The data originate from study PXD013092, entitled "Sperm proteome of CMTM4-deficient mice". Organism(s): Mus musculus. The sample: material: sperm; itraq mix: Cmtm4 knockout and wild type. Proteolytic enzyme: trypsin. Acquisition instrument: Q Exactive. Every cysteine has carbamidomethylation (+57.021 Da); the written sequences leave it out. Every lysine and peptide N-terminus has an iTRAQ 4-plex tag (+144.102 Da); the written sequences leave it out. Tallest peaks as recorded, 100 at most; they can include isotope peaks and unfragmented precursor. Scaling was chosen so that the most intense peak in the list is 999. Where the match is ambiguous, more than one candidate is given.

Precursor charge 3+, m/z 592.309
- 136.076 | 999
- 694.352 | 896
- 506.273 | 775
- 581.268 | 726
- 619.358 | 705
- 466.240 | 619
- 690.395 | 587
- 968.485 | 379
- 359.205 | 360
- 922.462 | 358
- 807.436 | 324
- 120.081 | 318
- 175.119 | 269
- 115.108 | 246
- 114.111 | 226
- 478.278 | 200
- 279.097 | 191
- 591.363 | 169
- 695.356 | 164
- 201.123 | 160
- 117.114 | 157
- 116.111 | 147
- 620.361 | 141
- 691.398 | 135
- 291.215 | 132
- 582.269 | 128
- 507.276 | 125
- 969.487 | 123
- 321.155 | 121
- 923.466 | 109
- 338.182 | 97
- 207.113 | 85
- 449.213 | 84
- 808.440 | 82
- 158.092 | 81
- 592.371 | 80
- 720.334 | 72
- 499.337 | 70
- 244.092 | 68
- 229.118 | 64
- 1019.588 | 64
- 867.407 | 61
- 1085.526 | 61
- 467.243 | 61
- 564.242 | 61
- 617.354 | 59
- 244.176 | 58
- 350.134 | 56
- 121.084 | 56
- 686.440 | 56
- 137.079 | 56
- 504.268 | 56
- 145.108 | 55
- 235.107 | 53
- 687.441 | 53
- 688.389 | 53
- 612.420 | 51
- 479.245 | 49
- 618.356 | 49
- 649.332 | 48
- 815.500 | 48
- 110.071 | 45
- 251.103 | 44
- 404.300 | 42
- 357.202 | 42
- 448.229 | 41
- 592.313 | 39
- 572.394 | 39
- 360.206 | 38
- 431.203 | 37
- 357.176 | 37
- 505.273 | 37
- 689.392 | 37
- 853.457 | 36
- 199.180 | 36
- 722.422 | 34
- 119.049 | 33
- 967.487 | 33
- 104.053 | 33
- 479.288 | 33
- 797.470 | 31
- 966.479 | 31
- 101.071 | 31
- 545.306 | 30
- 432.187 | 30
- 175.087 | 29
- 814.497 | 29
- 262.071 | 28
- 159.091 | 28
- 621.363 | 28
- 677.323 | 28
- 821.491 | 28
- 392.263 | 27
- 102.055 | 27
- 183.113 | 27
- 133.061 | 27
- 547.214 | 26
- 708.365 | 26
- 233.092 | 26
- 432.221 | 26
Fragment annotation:
Y immonium: 136.076
y5: 694.352
b3: 506.273
y4: 581.268
b4: 619.358
y3: 466.240
b5: 690.395
b7: 968.485
b2: 359.205
y7: 922.462
y6: 807.436
F immonium: 120.081
y1: 175.119
reporter ion: 115.108
reporter ion: 114.111
a3: 478.278
int YD: 279.097
a4: 591.363
y5 iso1: 695.356
int DI-CO: 201.123
reporter ion: 117.114
reporter ion: 116.111
b4 iso1: 620.361
b5 iso1: 691.398
y4 iso1: 582.269
b3 iso1: 507.276
b7 iso1: 969.487
y2-NH3: 321.155
y7 iso1: 923.466
y2: 338.182
int AY-CO: 207.113
y3-NH3: 449.213
y6 iso1: 808.440
y1-NH3: 158.092
a4 iso1: 592.371
int DQ: 244.092
int DI: 229.118
y8: 1085.526
y3 iso1: 467.243
y4-NH3: 564.242
b1: 244.176
int AYD: 350.134
F immonium iso1: 121.084
Y immonium iso1: 137.079
intact tag: 145.108
int AY: 235.107
int YD-CO: 251.103
y3-H2O: 448.229
parent^3+: 592.313
b2 iso1: 360.206
int LDQ: 357.176
b6: 853.457
Q immonium: 101.071
b4 iso2: 621.363
y5-NH3: 677.323
Call: VDFLAYDILDQYR
Conf.: near certain, 99%
Runners-up: none in contention
Calculated monoisotopic mass: 1773.9059 Da | Backbone bonds with an ion: 12 of 12 | Measured neutral mass: 1773.905 Da | Peptide ends: one end was not made by the enzyme | Order not shown by the fragments: none